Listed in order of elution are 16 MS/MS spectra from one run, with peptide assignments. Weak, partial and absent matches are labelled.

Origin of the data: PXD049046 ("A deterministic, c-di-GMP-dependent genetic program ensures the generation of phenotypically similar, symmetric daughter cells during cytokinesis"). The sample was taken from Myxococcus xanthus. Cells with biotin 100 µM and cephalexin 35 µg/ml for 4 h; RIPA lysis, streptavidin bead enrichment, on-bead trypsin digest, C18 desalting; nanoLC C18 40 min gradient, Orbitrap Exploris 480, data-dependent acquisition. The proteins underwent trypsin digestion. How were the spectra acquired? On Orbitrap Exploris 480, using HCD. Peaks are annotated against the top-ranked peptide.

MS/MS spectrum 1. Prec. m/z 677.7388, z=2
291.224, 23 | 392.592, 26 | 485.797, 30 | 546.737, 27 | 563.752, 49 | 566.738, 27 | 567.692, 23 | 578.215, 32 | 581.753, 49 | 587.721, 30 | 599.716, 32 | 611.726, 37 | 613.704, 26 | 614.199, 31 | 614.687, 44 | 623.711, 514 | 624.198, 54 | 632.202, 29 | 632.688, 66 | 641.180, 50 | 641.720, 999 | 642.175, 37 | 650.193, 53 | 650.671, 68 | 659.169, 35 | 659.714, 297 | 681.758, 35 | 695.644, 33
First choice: not identified
Precursor neutral mass: 1353.463 Da

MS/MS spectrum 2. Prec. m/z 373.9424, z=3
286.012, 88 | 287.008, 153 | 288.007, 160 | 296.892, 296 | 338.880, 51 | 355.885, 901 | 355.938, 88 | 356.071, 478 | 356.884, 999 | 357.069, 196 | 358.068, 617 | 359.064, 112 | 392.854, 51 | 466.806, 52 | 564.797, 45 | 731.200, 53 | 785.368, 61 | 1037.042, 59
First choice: no peptide assigned
Precursor neutral mass: 1118.805 Da

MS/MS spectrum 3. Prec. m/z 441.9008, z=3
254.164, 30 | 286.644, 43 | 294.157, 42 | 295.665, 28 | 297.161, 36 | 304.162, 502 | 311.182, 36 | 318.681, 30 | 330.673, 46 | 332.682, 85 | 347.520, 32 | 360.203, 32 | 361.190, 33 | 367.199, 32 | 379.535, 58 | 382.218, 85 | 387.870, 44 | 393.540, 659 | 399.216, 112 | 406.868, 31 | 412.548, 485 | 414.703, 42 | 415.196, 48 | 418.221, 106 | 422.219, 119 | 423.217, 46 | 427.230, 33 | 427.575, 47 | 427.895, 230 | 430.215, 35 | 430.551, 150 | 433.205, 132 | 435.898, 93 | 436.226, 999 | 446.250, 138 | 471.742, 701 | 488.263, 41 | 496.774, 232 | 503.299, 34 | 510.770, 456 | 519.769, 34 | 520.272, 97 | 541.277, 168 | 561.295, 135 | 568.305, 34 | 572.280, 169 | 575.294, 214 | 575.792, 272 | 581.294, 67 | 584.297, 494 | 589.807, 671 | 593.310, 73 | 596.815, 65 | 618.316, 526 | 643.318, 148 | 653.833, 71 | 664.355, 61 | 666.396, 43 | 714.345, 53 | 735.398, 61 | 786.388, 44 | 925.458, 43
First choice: not identified
Precursor neutral mass: 1322.681 Da

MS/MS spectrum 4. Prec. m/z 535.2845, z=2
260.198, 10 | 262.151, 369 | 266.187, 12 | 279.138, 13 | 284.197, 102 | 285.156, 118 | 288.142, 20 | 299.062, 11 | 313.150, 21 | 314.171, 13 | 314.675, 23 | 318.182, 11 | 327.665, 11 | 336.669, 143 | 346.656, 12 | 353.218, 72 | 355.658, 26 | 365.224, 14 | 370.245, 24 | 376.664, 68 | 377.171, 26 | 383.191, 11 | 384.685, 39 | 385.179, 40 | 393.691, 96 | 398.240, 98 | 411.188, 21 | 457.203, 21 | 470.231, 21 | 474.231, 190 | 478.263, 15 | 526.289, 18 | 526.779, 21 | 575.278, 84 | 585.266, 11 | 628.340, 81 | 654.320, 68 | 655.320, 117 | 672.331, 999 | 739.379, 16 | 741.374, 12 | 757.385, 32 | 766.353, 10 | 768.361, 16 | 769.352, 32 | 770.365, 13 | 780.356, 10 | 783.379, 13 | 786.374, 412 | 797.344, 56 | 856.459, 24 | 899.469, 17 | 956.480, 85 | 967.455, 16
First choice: no reliable match
Precursor neutral mass: 1068.554 Da

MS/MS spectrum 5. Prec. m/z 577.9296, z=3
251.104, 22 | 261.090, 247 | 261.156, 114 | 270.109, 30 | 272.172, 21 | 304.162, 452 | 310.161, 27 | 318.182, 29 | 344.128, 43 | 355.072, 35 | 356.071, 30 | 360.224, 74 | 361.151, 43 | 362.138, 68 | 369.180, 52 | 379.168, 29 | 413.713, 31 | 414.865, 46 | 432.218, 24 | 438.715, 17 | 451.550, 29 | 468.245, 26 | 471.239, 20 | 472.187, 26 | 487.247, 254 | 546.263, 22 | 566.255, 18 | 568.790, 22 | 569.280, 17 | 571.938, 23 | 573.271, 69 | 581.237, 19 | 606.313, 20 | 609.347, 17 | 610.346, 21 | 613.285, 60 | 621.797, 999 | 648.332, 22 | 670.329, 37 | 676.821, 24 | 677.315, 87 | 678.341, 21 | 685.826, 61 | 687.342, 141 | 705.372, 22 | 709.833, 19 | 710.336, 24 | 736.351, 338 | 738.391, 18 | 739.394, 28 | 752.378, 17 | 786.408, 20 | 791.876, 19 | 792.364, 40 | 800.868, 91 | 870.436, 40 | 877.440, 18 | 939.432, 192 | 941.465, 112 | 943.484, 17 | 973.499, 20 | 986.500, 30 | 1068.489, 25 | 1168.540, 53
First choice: unassigned
Precursor neutral mass: 1730.767 Da

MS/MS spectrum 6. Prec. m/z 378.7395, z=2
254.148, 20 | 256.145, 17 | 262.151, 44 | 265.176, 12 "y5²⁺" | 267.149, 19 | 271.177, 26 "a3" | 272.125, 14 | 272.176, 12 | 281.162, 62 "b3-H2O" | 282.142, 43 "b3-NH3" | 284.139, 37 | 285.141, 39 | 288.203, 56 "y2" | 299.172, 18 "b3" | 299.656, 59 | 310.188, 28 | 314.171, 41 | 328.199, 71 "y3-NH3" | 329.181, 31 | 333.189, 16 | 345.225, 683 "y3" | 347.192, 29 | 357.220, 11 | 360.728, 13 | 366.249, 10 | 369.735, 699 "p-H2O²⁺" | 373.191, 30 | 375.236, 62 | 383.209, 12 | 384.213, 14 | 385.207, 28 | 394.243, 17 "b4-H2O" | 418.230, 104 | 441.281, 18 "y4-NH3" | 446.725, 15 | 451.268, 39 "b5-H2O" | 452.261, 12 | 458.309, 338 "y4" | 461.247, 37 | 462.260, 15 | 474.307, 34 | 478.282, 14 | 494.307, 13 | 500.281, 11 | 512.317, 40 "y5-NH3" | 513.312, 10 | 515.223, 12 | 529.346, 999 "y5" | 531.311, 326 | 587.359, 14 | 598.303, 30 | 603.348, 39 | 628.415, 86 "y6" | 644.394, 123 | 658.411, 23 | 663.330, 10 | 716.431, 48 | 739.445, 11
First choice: QVALGLR - 90%
PTMs: none; Formula: C33H61N11O9; Precursor neutral mass: 755.464 Da; Order taken from the database: L6-R7
Further peaks fit a co-eluting peptide: YEKIEVLSR [z=3] - y2 at 262.15; y3 at 375.24; y4 at 474.31; y5 at 603.35; y6 at 716.43

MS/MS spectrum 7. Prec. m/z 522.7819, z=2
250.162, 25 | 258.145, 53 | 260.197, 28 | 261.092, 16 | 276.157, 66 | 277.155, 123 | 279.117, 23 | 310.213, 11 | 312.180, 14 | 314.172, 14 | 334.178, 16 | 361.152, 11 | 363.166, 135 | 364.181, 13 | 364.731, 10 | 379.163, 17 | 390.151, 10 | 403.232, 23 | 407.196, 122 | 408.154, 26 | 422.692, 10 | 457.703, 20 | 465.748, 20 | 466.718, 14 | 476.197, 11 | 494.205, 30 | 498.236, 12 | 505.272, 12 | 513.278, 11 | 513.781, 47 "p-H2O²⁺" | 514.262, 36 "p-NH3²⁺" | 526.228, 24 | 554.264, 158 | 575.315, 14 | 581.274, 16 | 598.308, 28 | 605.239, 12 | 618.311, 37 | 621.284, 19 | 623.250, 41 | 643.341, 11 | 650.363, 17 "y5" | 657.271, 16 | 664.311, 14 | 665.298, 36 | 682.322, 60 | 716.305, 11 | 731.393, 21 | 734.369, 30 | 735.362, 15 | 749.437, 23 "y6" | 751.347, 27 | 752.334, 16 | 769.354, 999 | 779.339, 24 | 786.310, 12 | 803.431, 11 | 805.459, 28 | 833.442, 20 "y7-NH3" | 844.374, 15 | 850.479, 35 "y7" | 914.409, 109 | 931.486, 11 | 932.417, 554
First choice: GHTVTLFNR - 40%; else other - 60%
Precursor neutral mass: 1043.549 Da
Further peaks fit a co-eluting peptide: IYSQFMEK [z=2] - y2 at 276.16; b2 at 277.16; y3 at 407.20; y4 at 554.26; y5 at 682.32; y6 at 769.35; y7 at 932.42

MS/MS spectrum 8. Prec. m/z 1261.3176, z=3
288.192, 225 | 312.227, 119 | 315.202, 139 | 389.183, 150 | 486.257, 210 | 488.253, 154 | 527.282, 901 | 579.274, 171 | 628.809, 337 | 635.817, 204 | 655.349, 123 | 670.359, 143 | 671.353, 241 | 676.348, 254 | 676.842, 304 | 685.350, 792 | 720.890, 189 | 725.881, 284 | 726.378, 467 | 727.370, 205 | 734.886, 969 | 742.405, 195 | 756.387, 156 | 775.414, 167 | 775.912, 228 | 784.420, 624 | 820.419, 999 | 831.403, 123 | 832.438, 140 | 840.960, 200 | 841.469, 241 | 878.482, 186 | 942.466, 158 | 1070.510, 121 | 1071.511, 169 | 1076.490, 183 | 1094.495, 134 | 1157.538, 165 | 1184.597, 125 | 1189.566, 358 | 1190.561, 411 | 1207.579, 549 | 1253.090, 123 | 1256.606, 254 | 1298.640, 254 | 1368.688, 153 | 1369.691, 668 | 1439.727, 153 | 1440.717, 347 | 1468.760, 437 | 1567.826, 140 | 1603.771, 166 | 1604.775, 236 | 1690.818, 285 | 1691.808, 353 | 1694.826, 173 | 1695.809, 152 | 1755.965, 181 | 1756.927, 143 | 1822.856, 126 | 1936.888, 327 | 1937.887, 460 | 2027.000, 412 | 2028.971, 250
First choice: unknown
Precursor neutral mass: 3780.931 Da
Part of the spectrum fits: VTGLDVNMSYAANLENATQPDAPK [z=2] - y3 at 315.20; b5 at 486.26; y5 at 527.28; y7 at 756.39; y10 at 1070.51

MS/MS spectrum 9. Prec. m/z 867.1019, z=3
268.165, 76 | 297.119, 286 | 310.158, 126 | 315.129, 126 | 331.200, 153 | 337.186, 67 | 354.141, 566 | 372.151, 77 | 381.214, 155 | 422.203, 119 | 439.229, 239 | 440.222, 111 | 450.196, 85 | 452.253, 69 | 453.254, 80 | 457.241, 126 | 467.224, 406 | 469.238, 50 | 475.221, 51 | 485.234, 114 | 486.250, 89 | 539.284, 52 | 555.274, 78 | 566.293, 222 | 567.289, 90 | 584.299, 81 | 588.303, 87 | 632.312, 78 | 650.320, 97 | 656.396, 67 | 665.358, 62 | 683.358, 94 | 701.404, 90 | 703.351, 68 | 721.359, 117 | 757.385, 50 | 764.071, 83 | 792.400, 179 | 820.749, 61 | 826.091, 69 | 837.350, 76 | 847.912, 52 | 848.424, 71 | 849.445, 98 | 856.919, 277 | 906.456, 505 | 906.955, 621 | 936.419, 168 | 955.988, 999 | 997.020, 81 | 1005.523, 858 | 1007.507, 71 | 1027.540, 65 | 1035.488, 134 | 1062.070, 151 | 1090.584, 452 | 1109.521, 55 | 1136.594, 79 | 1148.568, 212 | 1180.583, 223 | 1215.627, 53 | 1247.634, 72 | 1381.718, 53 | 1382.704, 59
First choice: not identified
Precursor neutral mass: 2598.284 Da

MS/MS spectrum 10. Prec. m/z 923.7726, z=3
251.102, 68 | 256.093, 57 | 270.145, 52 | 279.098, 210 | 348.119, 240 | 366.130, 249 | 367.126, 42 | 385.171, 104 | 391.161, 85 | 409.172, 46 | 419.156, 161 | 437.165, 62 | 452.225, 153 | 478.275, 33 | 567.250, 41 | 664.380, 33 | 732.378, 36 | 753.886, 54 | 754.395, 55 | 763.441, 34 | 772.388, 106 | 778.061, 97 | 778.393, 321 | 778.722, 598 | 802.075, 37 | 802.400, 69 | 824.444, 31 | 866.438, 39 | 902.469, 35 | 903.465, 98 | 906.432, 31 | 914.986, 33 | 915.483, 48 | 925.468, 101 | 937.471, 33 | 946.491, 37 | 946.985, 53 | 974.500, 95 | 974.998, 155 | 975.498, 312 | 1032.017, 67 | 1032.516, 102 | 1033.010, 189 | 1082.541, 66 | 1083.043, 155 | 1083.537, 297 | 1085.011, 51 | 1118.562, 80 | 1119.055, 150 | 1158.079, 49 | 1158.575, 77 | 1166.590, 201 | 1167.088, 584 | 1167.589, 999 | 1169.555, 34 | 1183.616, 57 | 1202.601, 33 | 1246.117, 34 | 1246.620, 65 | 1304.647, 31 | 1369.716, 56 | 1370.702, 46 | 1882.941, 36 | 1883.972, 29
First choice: none found
Precursor neutral mass: 2768.296 Da

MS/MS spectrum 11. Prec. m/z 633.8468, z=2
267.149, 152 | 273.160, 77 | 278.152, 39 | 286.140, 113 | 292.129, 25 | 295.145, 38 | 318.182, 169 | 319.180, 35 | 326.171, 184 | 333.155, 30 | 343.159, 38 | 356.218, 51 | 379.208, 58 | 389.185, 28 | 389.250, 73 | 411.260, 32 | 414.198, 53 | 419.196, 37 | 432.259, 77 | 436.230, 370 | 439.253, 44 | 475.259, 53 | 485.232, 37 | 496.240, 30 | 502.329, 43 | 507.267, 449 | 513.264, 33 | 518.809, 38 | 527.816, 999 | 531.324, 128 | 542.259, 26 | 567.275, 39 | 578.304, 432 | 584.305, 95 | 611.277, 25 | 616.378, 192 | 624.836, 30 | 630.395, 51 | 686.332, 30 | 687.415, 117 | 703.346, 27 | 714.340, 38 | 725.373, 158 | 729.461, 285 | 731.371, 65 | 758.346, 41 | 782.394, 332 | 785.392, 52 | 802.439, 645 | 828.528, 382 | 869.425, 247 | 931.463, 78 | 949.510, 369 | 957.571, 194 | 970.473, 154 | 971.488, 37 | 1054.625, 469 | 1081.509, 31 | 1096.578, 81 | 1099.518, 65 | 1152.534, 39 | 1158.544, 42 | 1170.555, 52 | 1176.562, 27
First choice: none found
Precursor neutral mass: 1265.679 Da
Part of the spectrum fits: VADLNAFAETSGFAAGFGR [z=3] - b3 at 286.14; y3 at 379.21; y4 at 436.23; y5 at 507.27; b5 at 513.26; y6 at 578.30; b6 at 584.31; y7 at 725.37; b7 at 731.37; y8 at 782.39; y9 at 869.43; y10 at 970.47; y11 at 1099.52; y12 at 1170.56

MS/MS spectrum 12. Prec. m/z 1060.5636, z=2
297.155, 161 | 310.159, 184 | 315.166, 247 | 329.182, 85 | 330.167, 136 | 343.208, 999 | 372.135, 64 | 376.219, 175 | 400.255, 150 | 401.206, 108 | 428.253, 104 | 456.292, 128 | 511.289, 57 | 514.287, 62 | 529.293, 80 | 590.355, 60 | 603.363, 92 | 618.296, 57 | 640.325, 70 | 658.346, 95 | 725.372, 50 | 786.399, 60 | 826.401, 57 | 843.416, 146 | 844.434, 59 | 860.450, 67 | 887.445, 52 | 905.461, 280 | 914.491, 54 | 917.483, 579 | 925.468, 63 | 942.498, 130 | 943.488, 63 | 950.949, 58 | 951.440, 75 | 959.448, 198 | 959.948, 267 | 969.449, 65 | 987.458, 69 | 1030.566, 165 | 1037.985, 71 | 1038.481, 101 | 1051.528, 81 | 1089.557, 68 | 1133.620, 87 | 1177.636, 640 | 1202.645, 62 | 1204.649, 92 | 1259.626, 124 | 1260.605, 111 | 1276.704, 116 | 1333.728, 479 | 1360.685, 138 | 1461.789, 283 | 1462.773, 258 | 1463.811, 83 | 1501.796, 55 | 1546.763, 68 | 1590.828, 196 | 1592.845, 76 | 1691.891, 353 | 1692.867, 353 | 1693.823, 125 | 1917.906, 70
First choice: unidentified
Precursor neutral mass: 2119.113 Da

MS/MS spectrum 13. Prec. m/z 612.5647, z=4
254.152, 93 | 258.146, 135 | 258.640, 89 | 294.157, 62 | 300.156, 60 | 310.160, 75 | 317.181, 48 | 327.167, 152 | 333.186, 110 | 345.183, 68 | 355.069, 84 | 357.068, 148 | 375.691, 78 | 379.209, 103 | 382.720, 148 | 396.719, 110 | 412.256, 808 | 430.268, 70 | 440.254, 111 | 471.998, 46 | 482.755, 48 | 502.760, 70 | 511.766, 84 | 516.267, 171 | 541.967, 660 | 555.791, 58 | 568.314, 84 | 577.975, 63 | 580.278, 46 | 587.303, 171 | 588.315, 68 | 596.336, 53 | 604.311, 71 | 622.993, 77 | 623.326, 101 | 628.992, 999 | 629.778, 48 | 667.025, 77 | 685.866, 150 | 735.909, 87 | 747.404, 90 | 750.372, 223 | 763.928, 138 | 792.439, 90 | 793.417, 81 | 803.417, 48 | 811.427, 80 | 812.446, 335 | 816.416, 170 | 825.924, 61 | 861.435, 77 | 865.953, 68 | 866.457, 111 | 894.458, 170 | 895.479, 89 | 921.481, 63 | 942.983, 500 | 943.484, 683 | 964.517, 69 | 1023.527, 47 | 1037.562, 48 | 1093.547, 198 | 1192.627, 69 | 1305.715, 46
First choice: unidentified
Precursor neutral mass: 2446.230 Da

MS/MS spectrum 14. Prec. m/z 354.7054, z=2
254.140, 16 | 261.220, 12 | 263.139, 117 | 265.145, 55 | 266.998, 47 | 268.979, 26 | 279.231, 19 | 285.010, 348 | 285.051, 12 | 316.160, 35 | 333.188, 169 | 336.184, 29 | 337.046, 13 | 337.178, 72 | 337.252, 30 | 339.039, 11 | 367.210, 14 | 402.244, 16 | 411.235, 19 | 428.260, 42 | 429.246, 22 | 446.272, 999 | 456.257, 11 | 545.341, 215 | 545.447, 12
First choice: no peptide assigned
Precursor neutral mass: 707.396 Da

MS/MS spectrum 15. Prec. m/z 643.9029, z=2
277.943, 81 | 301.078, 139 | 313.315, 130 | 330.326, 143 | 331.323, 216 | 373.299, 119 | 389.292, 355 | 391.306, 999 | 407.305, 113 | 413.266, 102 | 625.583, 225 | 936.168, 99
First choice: no confident match
Precursor neutral mass: 1285.791 Da

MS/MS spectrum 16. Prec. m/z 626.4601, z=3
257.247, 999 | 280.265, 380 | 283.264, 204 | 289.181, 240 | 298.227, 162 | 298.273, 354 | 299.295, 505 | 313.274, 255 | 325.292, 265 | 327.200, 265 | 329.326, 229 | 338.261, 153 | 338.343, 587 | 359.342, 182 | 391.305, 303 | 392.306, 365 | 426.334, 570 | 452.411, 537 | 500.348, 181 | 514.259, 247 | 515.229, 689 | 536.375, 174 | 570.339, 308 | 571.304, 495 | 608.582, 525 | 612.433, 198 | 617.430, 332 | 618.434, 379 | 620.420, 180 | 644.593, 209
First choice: not identified
Precursor neutral mass: 1876.358 Da